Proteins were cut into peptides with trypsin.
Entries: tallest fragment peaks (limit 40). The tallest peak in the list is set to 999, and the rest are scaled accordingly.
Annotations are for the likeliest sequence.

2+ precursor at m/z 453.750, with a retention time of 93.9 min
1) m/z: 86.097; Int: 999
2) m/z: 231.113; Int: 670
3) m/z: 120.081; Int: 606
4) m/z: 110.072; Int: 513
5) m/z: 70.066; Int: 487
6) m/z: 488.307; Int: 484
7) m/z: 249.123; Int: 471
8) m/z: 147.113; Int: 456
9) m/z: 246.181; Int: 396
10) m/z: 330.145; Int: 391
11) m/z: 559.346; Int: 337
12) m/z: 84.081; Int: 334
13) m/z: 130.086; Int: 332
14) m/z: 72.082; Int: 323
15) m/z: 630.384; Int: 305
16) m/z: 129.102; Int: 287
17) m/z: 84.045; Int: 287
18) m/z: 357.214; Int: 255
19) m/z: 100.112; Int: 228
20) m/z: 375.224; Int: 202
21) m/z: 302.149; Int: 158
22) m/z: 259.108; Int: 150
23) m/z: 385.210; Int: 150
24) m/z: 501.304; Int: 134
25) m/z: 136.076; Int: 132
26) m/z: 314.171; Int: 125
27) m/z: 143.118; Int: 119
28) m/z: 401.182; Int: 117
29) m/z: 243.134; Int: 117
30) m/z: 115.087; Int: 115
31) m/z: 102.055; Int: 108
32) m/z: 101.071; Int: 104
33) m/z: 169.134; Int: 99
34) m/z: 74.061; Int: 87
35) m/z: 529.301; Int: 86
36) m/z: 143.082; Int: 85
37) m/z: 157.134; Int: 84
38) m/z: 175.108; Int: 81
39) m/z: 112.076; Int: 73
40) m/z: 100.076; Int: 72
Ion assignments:
- y(1), 147.113
- y(2), 246.181
- y(3), 375.224
- y(4), 488.307
- y(5), 559.346
- y(6), 630.384
- y(1)-H2O, 129.102
- y(1)-NH3, 130.086
- y(3)-H2O, 357.214
- b(2)-H2O, 259.108
- b(3)-H2O, 330.145
- b(4)-H2O, 401.182
- a(1), 102.055
- a(2), 249.123
- int(AA-CO), 115.087
- int(AA), 143.082
- int(LE), 243.134
- int(ALE), 314.171
- int(AALE), 385.210
- imm V, 72.082
- imm E-H2O, 84.045
- imm K-NH3, 84.081
- imm L/I, 86.097
- imm F, 120.081
Peptide matches:
  EFAALEVK (prob. 99%)
Intensity explained: 70%
Observed mass: 905.485 Da